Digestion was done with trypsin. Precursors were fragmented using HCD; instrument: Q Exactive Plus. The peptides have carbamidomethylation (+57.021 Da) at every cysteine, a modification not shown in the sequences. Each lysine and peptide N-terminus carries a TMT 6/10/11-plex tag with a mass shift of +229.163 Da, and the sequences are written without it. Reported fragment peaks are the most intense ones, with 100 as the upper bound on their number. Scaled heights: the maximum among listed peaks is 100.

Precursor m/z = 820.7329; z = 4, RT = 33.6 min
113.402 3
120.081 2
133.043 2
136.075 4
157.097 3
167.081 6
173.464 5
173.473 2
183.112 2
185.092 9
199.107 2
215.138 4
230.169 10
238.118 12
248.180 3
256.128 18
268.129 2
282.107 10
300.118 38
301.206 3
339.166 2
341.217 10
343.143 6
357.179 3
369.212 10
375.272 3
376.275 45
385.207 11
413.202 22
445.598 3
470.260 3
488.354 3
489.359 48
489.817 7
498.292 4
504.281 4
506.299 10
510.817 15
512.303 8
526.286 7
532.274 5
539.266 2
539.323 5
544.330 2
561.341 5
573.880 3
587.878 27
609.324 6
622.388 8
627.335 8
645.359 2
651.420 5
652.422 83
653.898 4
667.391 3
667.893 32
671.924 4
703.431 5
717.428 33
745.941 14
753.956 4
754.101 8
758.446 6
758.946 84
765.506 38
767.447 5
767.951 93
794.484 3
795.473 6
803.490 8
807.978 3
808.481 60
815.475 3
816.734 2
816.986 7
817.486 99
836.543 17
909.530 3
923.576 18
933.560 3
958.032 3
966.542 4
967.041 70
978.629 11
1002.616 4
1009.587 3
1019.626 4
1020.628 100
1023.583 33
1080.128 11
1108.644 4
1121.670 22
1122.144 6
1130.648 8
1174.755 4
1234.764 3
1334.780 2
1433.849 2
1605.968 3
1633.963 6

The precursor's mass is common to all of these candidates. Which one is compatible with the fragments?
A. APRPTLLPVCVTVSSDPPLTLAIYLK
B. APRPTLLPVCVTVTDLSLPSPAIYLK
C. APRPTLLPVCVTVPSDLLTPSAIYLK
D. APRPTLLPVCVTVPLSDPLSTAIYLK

C

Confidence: 99%
Annotation: 376.275 is y1, 489.359 is y2, 652.422 is y3, 765.506 is y4, 836.543 is y5, 923.576 is y6, 1020.628 is y7, 510.817 is y7 2+, 1121.670 is y8, 561.341 is y8 2+, 1234.764 is y9, 301.206 is b1, 978.629 is b7, 489.817 is b7 2+, 1174.755 is b9, 587.878 is b9 2+, 1334.780 is b10, 667.893 is b10 2+, 1433.849 is b11, 717.428 is b11 2+, 767.951 is b12 2+, 1633.963 is b13, 817.486 is b13 2+, 909.530 is b15 2+, 967.041 is b16 2+, 1023.583 is b17 2+, 1080.128 is b18 2+, 1130.648 is b19 2+, 1002.616 is y7-H2O, 815.475 is y13-NH3 2+, 758.946 is b12-H2O 2+, 808.481 is b13-H2O 2+, 958.032 is b16-H2O 2+, 1122.144 is b19-NH3 2+, 1605.968 is a13, 157.097 is internal PS-CO, 167.081 is internal PS-H2O, 185.092 is internal PS, 199.107 is internal PT, 215.138 is internal TL, 238.118 is internal PSA-H2O, 256.128 is internal PSA, 282.107 is internal PSD-H2O, 300.118 is internal PSD, 357.179 is internal TPSA, 369.212 is internal PSAI, 385.207 is internal TVPS, 413.202 is internal PSDL, 526.286 is internal PSDLL, 532.274 is internal PSAIY, 627.335 is internal PSDLLT, 645.359 is internal PSAIYL, 133.043 is imm. C(cam), 136.075 is imm. Y, 230.169 is cleaved tag